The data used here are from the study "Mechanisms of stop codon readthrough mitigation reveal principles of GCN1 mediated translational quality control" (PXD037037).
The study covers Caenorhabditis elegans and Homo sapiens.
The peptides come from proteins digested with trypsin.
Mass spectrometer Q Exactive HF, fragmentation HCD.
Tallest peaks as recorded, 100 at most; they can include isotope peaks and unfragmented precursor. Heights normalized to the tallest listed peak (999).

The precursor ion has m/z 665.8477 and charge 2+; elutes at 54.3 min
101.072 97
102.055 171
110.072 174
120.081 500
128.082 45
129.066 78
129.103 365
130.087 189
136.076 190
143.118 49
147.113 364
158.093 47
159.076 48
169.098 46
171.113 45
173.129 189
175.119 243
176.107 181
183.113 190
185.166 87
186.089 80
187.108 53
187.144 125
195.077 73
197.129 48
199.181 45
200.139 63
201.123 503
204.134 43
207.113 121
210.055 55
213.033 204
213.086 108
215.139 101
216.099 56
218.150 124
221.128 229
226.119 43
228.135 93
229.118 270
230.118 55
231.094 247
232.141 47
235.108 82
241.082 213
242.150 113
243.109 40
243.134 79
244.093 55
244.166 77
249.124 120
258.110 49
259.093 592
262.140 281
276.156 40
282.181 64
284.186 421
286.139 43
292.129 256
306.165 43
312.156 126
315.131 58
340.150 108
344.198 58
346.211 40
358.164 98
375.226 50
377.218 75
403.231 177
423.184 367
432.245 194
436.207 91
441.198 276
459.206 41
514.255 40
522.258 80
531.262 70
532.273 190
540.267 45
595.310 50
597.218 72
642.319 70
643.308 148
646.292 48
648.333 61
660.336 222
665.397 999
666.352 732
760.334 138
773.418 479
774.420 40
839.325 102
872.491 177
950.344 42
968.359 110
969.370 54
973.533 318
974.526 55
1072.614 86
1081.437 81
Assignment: EEVTVIQEGQAK
Assignment confidence: very high, 99%
PTMs: none | Elemental formula: C56H95N15O22 | Intensity explained: 37% | Backbone bonds with an ion: 10 of 11 | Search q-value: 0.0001 | Source protein: tRNA (guanine(26)-N(2))-dimethyltransferase (trm-1, Q23270) | Observed mass: 1329.681 Da
Interpreted peaks: 101.072 [immonium Q], 102.055 [a1], 129.103 [y1-H2O], 130.087 [y1-NH3], 147.113 [y1], 200.139 [y2-H2O], 201.123 [y2-NH3], 218.150 [y2], 231.094 [a2], 241.082 [b2-H2O], 259.093 [b2], 315.131 [QEG internal], 340.150 [b3-H2O], 346.211 [y3], 358.164 [b3], 403.231 [y4], 441.198 [b4-H2O], 459.206 [b4], 514.255 [y5-H2O], 532.273 [y5], 540.267 [b5-H2O], 642.319 [y6-H2O], 643.308 [y6-NH3], 660.336 [y6], 773.418 [y7], 774.420 [y7+i], 872.491 [y8], 973.533 [y9], 1072.614 [y10]